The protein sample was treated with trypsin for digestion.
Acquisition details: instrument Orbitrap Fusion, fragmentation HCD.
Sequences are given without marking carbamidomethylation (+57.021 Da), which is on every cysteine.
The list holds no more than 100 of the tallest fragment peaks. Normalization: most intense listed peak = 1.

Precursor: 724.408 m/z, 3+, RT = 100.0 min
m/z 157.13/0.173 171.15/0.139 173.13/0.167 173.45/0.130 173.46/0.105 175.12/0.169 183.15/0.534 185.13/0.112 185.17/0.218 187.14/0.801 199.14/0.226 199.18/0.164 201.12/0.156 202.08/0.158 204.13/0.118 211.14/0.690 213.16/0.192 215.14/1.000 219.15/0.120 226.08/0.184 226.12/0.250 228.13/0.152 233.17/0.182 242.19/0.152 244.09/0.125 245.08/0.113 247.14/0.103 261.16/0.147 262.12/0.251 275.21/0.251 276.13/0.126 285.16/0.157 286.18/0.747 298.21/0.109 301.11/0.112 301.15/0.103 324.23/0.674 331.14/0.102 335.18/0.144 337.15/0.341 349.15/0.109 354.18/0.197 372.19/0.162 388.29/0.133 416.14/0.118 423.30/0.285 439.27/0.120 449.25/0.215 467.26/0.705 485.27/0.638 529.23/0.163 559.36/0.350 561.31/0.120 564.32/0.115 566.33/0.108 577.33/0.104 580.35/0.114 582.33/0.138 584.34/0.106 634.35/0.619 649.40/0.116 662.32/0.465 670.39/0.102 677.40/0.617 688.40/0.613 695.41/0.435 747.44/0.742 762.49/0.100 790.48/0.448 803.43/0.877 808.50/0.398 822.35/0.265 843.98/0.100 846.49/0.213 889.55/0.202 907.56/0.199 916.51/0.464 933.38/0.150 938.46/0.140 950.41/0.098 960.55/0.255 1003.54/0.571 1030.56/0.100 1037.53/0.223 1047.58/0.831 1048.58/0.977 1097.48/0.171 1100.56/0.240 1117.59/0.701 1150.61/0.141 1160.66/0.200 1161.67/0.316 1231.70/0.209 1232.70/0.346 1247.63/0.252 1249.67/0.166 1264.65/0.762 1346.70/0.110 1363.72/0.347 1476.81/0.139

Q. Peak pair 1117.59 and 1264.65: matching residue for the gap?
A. The residue mass of phenylalanine (F) is 147.07, which matches the gap of 147.06.

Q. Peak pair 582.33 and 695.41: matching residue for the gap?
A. It works out to 113.08, which fits leucine or isoleucine (L/I) (residue mass 113.08).

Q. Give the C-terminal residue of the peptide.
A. Residue: lysine (K).

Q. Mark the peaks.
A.
ion	m/z
y7	803.43
y11	1264.65
b4-H2O	467.26
y10	1117.59
internal LPI	324.23
b4	485.27
b6-H2O	677.40
y6	688.40
y9	1003.54
y8	916.51
b7-H2O	790.48
b6	695.41
b7	808.50
y5	559.36
y12	1363.72
internal PIIV	423.30
y11-NH3	1247.63
y2	275.21
y10-NH3	1100.56
b8-H2O	889.55
b8	907.56
b3-H2O	354.18
b2-H2O	226.08
b3	372.19
internal GNL	285.16
y13	1476.81
b5	582.33
y3	388.29
b2	244.09
internal DEGN	416.14
b5-H2O	564.32
internal EGN	301.11
y12-NH3	1346.70
internal FNS	349.15
y6-H2O	670.39
internal FNS-H2O	331.14
y15++	843.98

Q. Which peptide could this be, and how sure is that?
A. ENKLPIIVFNSLDEGNLKK
Confidence: 99%